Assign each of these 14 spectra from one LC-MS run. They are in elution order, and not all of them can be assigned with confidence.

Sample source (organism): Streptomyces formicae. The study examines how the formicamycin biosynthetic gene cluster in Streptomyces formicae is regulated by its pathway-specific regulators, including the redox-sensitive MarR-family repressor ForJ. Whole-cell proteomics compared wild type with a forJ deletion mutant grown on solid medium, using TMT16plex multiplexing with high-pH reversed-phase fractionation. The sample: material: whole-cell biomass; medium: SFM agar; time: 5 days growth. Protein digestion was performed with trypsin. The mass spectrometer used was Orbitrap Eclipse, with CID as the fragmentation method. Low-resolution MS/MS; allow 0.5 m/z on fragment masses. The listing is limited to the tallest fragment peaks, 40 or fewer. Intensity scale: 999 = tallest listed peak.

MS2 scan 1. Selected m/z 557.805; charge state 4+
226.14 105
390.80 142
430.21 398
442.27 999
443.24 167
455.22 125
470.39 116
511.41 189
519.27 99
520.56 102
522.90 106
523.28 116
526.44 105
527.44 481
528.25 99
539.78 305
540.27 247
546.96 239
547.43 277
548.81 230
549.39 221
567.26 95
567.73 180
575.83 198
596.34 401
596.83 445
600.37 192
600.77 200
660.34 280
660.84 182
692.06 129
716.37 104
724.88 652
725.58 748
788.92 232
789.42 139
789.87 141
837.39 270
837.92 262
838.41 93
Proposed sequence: (+304.21)-HLPQEQSQRPGHVPSAR
Confidence: high
Fragment assignments: b1 = 442.27; y13++ = 724.88; a2 = 527.44; y11++ = 596.34; y4 = 430.21; y12++ = 660.34; y15++ = 837.39; y14++ = 788.92; b1 isotope = 443.24; b4++ = 390.80; b5++ = 455.22; y14+++ = 526.44; b6++ = 519.27

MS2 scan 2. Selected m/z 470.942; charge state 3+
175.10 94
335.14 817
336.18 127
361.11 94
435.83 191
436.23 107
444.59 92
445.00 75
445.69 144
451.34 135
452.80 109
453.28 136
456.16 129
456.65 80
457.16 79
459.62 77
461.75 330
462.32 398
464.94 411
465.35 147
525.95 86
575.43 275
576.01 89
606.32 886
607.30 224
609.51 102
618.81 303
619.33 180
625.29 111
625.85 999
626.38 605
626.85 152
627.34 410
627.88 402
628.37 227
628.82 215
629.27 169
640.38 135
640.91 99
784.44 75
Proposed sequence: (+304.21)-RVQNFTVSR
Confidence: high
Fragment assignments: prec-H2O+++ = 464.94; y4 = 462.32; b8++ = 618.81; b7++ = 575.43; y5 = 609.51; y1 = 175.10; y3 = 361.11; b6++ = 525.95; b4-H2O = 784.44

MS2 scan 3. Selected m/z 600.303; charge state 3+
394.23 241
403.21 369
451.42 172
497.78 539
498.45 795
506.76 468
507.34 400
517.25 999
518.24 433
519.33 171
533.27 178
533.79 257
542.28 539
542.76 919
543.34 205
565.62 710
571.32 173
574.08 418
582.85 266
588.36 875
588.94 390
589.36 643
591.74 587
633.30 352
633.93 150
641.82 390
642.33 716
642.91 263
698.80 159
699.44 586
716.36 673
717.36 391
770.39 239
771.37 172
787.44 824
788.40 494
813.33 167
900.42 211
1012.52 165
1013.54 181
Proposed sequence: AHLSQFQSIAQANGGNR
Confidence: fairly high
Fragment assignments: y5 = 517.25; b10++ = 542.76; y6 = 588.36; y8 = 787.44; y7 = 716.36; y8 isotope = 788.40; b9++ = 506.76; y5 isotope = 518.24; y7 isotope = 717.36; b12++ = 641.82; y4 = 403.21; y8++ = 394.23; y8-NH3 = 770.39; y9 = 900.42; b10-H2O++ = 533.27; y6-NH3 = 571.32; b16++ = 813.33; b9 = 1012.52; b13++ = 698.80

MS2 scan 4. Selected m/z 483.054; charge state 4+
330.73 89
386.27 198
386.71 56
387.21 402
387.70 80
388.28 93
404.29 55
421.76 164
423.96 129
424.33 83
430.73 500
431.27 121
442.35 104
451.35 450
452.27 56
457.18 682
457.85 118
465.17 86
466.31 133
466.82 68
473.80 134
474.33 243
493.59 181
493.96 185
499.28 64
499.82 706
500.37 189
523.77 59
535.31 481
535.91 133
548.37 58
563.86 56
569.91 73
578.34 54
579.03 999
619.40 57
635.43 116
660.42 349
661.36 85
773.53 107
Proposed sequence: (+304.21)-VAGQISADK(+304.21)K(+304.21)
Confidence: high
Fragment assignments: y5++ = 579.03; y3++ = 499.82; b6++ = 430.73; y4++ = 535.31; y1 = 451.35; b5++ = 387.21; b4 = 660.42; b6-H2O++ = 421.76; b7++ = 466.31; y6++ = 635.43; b5 = 773.53; y2++ = 442.35; b4 isotope = 661.36; y5-H2O++ = 569.91; b8++ = 523.77; y1 isotope = 452.27; b1 = 404.29

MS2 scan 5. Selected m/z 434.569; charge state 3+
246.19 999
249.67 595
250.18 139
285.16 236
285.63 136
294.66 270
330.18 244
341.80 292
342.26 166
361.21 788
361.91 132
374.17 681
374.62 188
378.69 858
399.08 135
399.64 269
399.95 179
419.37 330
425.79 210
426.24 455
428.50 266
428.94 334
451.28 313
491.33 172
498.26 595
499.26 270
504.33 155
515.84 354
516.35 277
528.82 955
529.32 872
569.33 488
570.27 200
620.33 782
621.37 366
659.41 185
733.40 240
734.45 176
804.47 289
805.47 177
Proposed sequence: (+304.21)-WELAHDAR
Confidence: high
Fragment assignments: y2 = 246.19; b6++ = 528.82; y3 = 361.21; b2 = 620.33; y4++ = 249.67; y4 = 498.26; y5 = 569.33; b2 isotope = 621.37; prec-H2O+++ = 428.94; y6++ = 341.80; b4 = 804.47; y4 isotope = 499.26; b3 = 733.40; y5++ = 285.16; y5 isotope = 570.27; b4 isotope = 805.47; b1 = 491.33

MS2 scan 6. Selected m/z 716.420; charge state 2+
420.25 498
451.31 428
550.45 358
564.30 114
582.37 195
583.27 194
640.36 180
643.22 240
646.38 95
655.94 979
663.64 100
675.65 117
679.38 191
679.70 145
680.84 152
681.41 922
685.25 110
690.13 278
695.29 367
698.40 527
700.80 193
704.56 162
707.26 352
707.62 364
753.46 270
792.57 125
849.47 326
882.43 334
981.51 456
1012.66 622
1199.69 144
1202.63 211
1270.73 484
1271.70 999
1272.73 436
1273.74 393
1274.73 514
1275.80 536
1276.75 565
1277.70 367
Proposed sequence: (+304.21)-DYGIEVK(+304.21)
Confidence: high
Fragment assignments: y6 = 1012.66; b1 = 420.25; b6 = 981.51; y1 = 451.31; prec-H2O++ = 707.62; y2 = 550.45; b5 = 882.43; y5 = 849.47; b4 = 753.46; b2 = 583.27; y3 = 679.38; b3 = 640.36; y4 = 792.57

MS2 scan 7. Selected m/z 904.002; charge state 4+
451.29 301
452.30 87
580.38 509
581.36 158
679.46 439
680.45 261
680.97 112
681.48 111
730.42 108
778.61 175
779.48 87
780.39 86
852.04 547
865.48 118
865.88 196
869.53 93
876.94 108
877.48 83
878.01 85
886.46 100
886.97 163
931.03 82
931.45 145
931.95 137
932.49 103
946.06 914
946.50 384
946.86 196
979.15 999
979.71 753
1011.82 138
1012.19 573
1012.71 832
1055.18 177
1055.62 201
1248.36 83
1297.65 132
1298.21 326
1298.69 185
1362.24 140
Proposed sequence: (+304.21)-AGPTASGSQAGGIVTTEAPVHVSNVQLVVEK(+304.21) at M+1
Confidence: very low
Other candidates: (+304.21)-AGPTASGSQAGGIVTTEAPVHVSN(+0.98)VQLVVEK(+304.21) - very low
Fragment assignments (top candidate): b19++ = 979.71; y2 = 580.38; y3 = 679.46; y1 = 451.29; y4 = 778.61; y2 isotope = 581.36; b18++ = 931.45; b25++ = 1297.65; b17-H2O++ = 886.46; y4 isotope = 779.48; y1 isotope = 452.30

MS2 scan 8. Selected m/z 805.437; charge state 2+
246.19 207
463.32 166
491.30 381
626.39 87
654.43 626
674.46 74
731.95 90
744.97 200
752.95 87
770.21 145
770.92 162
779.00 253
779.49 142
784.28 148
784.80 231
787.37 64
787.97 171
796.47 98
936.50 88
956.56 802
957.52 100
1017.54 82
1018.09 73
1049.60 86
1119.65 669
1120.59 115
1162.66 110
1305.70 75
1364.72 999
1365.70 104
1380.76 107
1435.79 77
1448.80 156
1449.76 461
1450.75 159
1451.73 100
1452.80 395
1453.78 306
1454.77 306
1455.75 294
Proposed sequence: (+304.21)-WYPGQILSDAR
Confidence: high
Fragment assignments: b9 = 1364.72; y9 = 956.56; y10 = 1119.65; b2 = 654.43; b1 = 491.30; y2 = 246.19; a1 = 463.32; y10 isotope = 1120.59; b7 = 1162.66; b9 isotope = 1365.70; y9 isotope = 957.52; prec-H2O++ = 796.47; b5 = 936.50; a2 = 626.39; b6 = 1049.60; b10 = 1435.79; y6 = 674.46

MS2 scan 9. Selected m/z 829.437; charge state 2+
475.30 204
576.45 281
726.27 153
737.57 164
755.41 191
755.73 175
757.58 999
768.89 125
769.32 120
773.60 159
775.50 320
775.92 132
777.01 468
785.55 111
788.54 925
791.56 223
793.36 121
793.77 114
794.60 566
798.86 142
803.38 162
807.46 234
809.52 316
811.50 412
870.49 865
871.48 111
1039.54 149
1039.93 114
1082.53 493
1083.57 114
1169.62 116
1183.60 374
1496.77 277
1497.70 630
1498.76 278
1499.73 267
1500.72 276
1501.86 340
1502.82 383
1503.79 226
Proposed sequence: (+304.21)-GITPDFYAGWAR
Confidence: medium
Fragment assignments: b5 = 788.54; y7 = 870.49; y9 = 1082.53; y10 = 1183.60; b3 = 576.45; b2 = 475.30; b8 = 1169.62; y9 isotope = 1083.57; y7 isotope = 871.48

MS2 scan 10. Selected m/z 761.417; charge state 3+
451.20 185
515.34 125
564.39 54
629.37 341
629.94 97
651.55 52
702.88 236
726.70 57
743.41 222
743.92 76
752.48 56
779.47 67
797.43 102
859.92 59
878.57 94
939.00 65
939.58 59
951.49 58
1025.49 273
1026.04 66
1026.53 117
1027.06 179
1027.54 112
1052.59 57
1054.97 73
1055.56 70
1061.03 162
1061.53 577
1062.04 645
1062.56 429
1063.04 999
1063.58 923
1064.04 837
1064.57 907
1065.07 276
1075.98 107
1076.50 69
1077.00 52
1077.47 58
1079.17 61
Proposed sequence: (+304.21)-TVYELDVEEVGASLK(+304.21) and a sodium ion in place of a proton (+21.982 Da), position not fixed by the fragments
Confidence: low
Fragment assignments: y9++ = 629.37; b6 = 1025.49; b9++ = 702.88; y11++ or b10-H2O++ = 743.41; y1 = 451.20; y7++ = 515.34; b4 = 797.43; y6 = 878.57; y14++ = 939.00; b13++ = 859.92; b10++ = 752.48; y2 = 564.39; y3 = 651.55

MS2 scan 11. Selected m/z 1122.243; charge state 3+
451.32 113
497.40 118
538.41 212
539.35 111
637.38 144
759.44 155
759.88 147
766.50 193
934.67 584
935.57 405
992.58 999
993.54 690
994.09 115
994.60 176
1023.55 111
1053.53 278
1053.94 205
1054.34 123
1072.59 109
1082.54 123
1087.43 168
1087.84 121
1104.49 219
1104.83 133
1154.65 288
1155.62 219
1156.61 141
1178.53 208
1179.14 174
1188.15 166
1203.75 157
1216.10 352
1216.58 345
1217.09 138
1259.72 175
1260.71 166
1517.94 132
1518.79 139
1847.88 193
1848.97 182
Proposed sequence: (+304.21)-VGFN(+0.98)LVGYGC(+57.02)TTC(+57.02)IGNSGPLPEEVSK(+304.21)
Confidence: very low
Other candidates: (+304.21)-VGFNLVGYGC(+57.02)TTC(+57.02)IGN(+0.98)SGPLPEEVSK(+304.21) - very low; (+304.21)-VGFNLVGYGC(+57.02)TTC(+57.02)IGNSGPLPEEVSK(+304.21) at M+1 - very low
Fragment assignments (top candidate): y6 or b7 = 992.58; b17++ = 1053.53; y2 = 538.41; y4 = 766.50; b14 = 1847.88; b14 isotope = 1848.97; y9 = 1259.72; y9 isotope = 1260.71; y12++ = 759.44; y3 = 637.38; y12 isotope = 1518.79; y12 = 1517.94; y1 = 451.32

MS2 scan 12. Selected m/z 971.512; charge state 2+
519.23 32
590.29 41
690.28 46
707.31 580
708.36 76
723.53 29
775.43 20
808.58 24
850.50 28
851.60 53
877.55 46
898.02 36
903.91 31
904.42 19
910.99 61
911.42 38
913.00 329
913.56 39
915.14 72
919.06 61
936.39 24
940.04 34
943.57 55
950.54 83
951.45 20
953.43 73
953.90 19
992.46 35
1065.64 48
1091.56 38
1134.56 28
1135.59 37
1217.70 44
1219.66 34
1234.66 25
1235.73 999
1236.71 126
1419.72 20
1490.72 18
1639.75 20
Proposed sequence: (+304.21)-FASLQVDGLPC(+57.02)FNAV
Confidence: fairly high
Fragment assignments: b9 = 1235.73; y6 = 707.31; b9 isotope = 1236.71; b6 = 950.54; y6 isotope = 708.36; b5 = 851.60; b7 = 1065.64; y8 = 877.55; y6-NH3 = 690.28; b9-H2O = 1217.70; y10 = 1091.56; y9 = 992.46; y11 = 1219.66; b4 = 723.53; y13 = 1419.72; b6 isotope = 951.45; y14 = 1490.72

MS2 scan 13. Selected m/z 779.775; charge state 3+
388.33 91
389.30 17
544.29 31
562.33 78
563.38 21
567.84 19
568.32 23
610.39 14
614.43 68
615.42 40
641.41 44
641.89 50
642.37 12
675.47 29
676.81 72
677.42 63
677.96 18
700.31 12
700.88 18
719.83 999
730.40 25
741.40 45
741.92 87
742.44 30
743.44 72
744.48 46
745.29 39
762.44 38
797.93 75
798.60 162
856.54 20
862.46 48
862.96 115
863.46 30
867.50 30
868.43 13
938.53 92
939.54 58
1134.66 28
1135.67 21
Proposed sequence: (+304.21)-VSTAGFAPVFAELEK(+304.21)Y
Confidence: fairly high
Fragment assignments: b14++ = 862.96; b7 = 938.53; b13++ = 797.93; b11++ = 676.81; y3 = 743.44; y2 = 614.43; b7 isotope = 939.54; b12++ = 741.40; b10++ = 641.41; b6 = 867.50; b9 = 1134.66; b9 isotope = 1135.67; y4 = 856.54; b6 isotope = 868.43

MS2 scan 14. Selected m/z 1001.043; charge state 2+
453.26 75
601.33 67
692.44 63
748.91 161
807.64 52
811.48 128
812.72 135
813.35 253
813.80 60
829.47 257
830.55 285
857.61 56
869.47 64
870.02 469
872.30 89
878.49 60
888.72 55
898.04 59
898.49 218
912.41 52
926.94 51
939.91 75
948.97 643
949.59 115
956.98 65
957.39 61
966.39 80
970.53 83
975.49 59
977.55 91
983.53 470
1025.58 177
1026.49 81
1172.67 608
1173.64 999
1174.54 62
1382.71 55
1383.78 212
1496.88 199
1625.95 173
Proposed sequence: (+304.21)-DYLTDLFPILELGTS
Confidence: fairly high
Fragment assignments: b7 = 1172.67; y8 = 829.47; b6 = 1025.58; y8-H2O = 811.48; b6 isotope = 1026.49; y6-H2O = 601.33; b9 = 1382.71; b5 = 912.41